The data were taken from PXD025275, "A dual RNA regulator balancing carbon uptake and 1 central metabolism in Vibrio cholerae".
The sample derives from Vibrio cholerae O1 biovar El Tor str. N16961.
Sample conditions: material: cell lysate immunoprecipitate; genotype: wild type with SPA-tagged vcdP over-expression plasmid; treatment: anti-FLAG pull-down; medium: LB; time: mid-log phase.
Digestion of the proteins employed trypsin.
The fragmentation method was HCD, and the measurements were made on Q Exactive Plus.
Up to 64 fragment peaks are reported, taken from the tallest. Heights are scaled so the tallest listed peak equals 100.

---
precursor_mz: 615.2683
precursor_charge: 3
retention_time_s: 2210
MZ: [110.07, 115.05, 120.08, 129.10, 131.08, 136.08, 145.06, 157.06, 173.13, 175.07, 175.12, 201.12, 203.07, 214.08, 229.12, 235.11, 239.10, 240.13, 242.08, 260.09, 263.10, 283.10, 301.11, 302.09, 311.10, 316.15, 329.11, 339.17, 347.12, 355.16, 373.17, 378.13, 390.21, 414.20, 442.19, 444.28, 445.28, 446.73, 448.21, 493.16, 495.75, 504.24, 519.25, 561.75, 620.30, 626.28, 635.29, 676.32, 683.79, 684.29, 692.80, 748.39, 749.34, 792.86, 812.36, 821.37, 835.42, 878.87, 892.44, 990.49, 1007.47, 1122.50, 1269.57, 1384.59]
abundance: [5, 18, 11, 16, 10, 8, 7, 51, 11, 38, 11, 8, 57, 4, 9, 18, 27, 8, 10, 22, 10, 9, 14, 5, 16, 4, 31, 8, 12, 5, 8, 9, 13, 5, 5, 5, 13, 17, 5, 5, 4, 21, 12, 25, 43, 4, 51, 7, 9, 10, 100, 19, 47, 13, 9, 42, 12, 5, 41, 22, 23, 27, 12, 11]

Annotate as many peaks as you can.
y1 175.12
y3 390.21
y4 519.25
y5 620.30
y6 748.39
y7 835.42
y8 892.44
y8(2+) 446.73
y9 1007.47
y9(2+) 504.24
y10 1122.50
y10(2+) 561.75
y11 1269.57
y11(2+) 635.29
y12 1384.59
y12(2+) 692.80
y13(2+) 749.34
y14(2+) 792.86
y15(2+) 821.37
y16(2+) 878.87
b2 203.07
b3 260.09
b4 347.12
y11-H2O(2+) 626.28
y12-H2O(2+) 683.79
y12-NH3(2+) 684.29
y15-H2O(2+) 812.36
b3-H2O 242.08
b4-H2O 329.11
b5-H2O 442.19
a2 175.07
internal GS 145.06
internal SI-CO 173.13
internal SI 201.12
internal ID 229.12
internal DF-CO 235.11
internal DF 263.10
internal SID 316.15
internal DGSI 373.17
internal DFD 378.13
internal DFDD 493.16
immonium F 120.08

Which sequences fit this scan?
{"SDGSIDFDDGSKTENTR": 0.99}